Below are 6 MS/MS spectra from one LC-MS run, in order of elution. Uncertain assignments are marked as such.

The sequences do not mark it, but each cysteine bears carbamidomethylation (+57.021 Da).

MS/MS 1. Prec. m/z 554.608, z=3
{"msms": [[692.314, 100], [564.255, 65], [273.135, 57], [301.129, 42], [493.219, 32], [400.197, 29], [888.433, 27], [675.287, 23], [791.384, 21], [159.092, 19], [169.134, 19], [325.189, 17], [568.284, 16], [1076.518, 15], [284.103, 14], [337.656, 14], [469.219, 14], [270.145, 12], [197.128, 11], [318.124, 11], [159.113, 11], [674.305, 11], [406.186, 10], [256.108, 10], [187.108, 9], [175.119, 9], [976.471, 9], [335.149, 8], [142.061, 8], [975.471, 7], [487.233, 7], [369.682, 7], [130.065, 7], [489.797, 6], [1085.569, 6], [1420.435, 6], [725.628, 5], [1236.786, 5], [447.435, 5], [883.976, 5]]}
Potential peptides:
1. NWVSVTSPVQASACR (99%)
What each peak is:
y1 175.119
y2 335.149
y3 406.186
y4 493.219
y5 564.255
y6 692.314
y7 791.384
y8 888.433
y9 975.471
y10 1076.518
b2 301.129
b3 400.197
b4 487.233
y2-NH3 318.124
y6-H2O 674.305
y6-NH3 675.287
y6-H2O^2 337.656
b2-NH3 284.103
b4-H2O 469.219
b5-H2O 568.284
a2 273.135
int VS-CO 159.113
int PV-CO 169.134
int VS 187.108
int PV 197.128
int PVQ 325.189
immonium W 159.092
y9 isotope 976.471

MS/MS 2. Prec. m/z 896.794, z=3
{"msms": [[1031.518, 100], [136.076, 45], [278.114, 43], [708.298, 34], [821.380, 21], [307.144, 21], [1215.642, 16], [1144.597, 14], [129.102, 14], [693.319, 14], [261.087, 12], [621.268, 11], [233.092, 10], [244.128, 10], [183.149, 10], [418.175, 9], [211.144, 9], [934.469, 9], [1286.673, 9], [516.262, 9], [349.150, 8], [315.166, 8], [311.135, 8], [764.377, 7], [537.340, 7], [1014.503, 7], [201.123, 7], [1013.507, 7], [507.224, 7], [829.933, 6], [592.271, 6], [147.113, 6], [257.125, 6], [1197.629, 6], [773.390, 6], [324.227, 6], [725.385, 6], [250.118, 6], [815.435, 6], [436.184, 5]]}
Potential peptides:
1. YNAN[Deamidated]KTPDKLQQAALPLLSNAECK (98%)
What each peak is:
y1 147.113
y2 307.144
y3 436.184
y4 507.224
y5 621.268
y5^2 311.135
y6 708.298
y7 821.380
y8 934.469
y9 1031.518
y9^2 516.262
y10 1144.597
y11 1215.642
y12 1286.673
b2 278.114
b3 349.150
b5 592.271
b6 693.319
y1-H2O 129.102
y3-H2O 418.175
y9-H2O 1013.507
y9-NH3 1014.503
y11-H2O 1197.629
b2-NH3 261.087
b14-NH3^2 764.377
a2 250.118
int LP-CO 183.149
int LS 201.123
int LP 211.144
int N[Deamidated]K 244.128
int QQ 257.125
int AN[Deamidated]K 315.166
int LPL 324.227
immonium Y 136.076

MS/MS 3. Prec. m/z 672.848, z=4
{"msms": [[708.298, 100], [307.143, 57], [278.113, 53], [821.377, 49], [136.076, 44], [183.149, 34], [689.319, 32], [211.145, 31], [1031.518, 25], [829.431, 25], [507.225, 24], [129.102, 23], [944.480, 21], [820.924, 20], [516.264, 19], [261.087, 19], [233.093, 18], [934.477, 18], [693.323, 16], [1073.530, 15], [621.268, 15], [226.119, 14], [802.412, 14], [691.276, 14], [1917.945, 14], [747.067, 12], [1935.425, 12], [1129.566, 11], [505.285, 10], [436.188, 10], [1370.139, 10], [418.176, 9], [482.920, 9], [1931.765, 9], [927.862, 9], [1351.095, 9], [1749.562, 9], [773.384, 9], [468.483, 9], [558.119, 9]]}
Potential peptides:
1. YNAN[Deamidated]KTPDKLQQAALPLLSNAECK (80%)
2. YNANKTPDKLQQ[Deamidated]AALPLLSNAECK (5%)
3. YNANKTPDKLQ[Deamidated]QAALPLLSNAECK (5%)
These differ only in where the modification sits.
What each peak is for the leading candidate:
y2 307.143
y3 436.188
y4 507.225
y5 621.268
y6 708.298
y7 821.377
y8 934.477
y9 1031.518
y9^2 516.264
b2 278.113
b6 693.323
b15^2 829.431
y1-H2O 129.102
y3-H2O 418.176
y6-NH3 691.276
b2-NH3 261.087
b10-NH3 1129.566
b15-NH3^2 820.924
int LP-CO 183.149
int LP 211.145
immonium Y 136.076

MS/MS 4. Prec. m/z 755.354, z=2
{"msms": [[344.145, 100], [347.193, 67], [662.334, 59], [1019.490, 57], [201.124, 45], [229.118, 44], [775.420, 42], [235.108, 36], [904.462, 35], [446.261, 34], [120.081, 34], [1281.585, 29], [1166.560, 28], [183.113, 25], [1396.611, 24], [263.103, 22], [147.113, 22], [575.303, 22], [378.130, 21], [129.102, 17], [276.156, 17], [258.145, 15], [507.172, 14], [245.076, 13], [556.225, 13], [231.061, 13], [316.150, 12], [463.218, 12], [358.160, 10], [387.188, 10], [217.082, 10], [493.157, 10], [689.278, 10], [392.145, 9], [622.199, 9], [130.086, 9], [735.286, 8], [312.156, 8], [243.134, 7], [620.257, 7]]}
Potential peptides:
1. LDDFDELSEVAQ[Deamidated]K (99%)
What each peak is:
y1 147.113
y2 276.156
y3 347.193
y4 446.261
y5 575.303
y6 662.334
y7 775.420
y8 904.462
y9 1019.490
y10 1166.560
y11 1281.585
y12 1396.611
b2 229.118
b3 344.145
b6 735.286
y1-H2O 129.102
y1-NH3 130.086
y2-H2O 258.145
a2 201.124
a3 316.150
int SE 217.082
int DD 231.061
int DF-CO 235.108
int EL 243.134
int DE 245.076
int DF 263.103
int DEL 358.160
int DDF 378.130
int SEVA 387.188
int FDE 392.145
int DDFD 493.157
int DFDE 507.172
immonium F 120.081

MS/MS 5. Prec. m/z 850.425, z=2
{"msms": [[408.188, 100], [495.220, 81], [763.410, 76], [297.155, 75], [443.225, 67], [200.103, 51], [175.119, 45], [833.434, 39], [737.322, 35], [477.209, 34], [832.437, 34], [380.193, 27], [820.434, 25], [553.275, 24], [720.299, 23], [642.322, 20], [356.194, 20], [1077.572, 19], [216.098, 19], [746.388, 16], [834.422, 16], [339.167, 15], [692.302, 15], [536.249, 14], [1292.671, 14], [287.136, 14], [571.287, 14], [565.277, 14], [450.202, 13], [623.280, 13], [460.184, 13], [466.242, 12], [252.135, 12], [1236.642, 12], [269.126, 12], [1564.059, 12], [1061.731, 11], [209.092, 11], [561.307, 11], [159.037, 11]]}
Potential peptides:
1. [Gln->pyro-Glu]-QPAQSQNLSPLSGFSR (99%)
What each peak is:
y1 175.119
y4 466.242
y5 553.275
y7 763.410
y10 1077.572
y12 1292.671
y14^2 746.388
b2 209.092
b4 408.188
b5 495.220
b6 623.280
b7 737.322
y5-NH3 536.249
y8-H2O 832.437
b5-H2O 477.209
b7-NH3 720.299
a3 252.135
a4 380.193
int AQ 200.103
int QS 216.098
int AQS-H2O 269.126
int AQS 287.136
int PAQ 297.155
int QNL 356.194
int SQNL 443.225

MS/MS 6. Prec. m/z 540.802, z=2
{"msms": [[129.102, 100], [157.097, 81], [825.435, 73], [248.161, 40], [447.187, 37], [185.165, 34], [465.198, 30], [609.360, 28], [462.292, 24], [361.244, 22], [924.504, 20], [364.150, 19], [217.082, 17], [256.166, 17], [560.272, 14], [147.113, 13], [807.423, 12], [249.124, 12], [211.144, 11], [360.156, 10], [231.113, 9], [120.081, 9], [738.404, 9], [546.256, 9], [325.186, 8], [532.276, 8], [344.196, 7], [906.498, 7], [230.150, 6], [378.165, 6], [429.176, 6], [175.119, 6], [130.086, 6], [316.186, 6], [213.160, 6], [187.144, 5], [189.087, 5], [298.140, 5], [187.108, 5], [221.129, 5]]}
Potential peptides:
1. [Carbamyl]-LVSEFTITK (99%)
What each peak is:
y1 147.113
y2 248.161
y3 361.244
y4 462.292
y5 609.360
y6 738.404
y7 825.435
y8 924.504
b1 157.097
b2 256.166
y1-NH3 130.086
y2-H2O 230.150
y7-H2O 807.423
y8-H2O 906.498
b3-H2O 325.186
a1 129.102
int VS 187.108
int SE-CO 189.087
int SE 217.082
int FT-CO 221.129
int FT-H2O 231.113
int FT 249.124
int TIT 316.186
int EFT-H2O 360.156
int SEF 364.150
int EFT 378.165
int SEFT 465.198
immonium F 120.081

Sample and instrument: This one is from Homo sapiens. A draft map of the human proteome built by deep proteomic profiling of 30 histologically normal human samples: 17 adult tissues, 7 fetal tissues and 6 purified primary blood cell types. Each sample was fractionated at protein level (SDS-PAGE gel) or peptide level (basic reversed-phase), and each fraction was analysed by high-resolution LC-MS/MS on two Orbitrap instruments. Sample conditions: clinical group: histologically normal; time: adult; material: pancreas; extract: basic reversed-phase peptide fractionation; method: basic reversed-phase fractionation, LTQ Orbitrap Elite; fraction: 17. Peptides were produced with trypsin as the protease. Fragmentation was done with HCD.